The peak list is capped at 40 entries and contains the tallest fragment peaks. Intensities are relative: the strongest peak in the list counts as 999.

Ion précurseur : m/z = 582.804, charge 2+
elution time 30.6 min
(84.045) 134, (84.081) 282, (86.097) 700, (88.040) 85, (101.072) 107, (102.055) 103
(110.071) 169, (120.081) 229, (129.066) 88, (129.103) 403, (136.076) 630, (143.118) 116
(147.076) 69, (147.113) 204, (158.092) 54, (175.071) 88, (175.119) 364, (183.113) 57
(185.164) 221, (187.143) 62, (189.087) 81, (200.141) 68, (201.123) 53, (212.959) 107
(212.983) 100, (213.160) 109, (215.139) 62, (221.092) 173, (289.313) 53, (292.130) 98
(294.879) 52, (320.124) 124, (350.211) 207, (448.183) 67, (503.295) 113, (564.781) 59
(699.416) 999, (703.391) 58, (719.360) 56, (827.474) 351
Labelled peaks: {"175.119": "y1", "503.295": "y5", "699.416": "y7", "350.211": "y7²⁺", "827.474": "y9", "175.071": "b2", "158.092": "y1-NH3", "320.124": "b3-H2O", "448.183": "b5-H2O", "147.076": "a2", "101.072": "int GA-CO", "129.066": "int GA", "221.092": "int YG", "292.130": "int YGA", "86.097": "imm. L/I", "136.076": "imm. Y"}
Possible peptides:
- SSYGAPVGTGIR, 0.90
Modified residues: none
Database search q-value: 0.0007
Source protein: Keratin, type II cytoskeletal 7 (KRT7, Q29S21)
Protein positions: 54-65
Protein's organism: Bos taurus

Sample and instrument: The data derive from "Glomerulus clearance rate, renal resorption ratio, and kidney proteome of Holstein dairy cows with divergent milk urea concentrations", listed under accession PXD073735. Sample organism: Bos taurus. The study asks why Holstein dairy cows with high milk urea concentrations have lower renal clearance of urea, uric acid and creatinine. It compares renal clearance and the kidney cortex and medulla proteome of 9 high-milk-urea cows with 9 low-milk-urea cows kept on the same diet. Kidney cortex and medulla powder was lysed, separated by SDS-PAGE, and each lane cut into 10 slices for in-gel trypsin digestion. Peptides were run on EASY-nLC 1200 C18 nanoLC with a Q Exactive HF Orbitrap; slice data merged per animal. Experimental condition: strain: German Holstein; material: kidney cortex and medulla; medium: total mixed ration, 15% crude protein. Digestion: trypsin. These spectra were measured on Q Exactive HF.